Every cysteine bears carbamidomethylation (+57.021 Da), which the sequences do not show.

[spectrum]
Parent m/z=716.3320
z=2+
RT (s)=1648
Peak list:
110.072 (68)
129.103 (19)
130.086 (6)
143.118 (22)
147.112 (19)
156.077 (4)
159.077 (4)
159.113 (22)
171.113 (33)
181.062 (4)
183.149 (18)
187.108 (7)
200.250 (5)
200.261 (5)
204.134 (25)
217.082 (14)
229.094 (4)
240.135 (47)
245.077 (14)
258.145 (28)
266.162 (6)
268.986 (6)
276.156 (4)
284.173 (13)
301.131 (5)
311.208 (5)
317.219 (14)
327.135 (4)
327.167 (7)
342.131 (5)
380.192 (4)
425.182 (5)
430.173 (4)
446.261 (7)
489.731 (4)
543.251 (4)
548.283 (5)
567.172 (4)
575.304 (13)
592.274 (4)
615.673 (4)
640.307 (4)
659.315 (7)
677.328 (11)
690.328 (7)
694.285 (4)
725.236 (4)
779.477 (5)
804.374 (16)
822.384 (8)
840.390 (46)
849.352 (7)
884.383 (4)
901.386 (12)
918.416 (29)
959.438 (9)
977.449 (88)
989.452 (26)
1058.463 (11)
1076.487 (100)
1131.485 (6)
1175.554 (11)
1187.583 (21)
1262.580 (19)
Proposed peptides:
1. DEPIHYEYTHK | 99%
PTMs: none
Theoretical neutral mass: 1430.6466 Da
Error: +2.0 ppm
Share of listed intensity explained: 39%
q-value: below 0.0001
Protein match: PspC domain protein (FUT82_05005, A0A0B7GUS5)
Position in protein: 64-74
Fragment matches:
147.112	y1+
284.173	y2+
548.283	y4+
677.328	y5+
840.390	y6+
977.449	y7+
1187.583	y9+
245.077	b2+
342.131	b3+
592.274	b5+
884.383	b7+
129.103	y1-H2O+
130.086	y1-NH3+
266.162	y2-H2O+
659.315	y5-H2O+
822.384	y6-H2O+
959.438	y7-H2O+
217.082	a2+
430.173	int HYE
640.307	int PIHYE
110.072	imm H

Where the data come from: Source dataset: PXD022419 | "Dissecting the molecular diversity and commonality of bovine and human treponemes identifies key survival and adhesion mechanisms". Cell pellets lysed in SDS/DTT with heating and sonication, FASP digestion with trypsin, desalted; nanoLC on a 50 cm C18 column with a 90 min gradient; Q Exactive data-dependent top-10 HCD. Experimental condition: organism: Treponema phagedenis; material: cell pellet. Protease used: trypsin. Run on Q Exactive.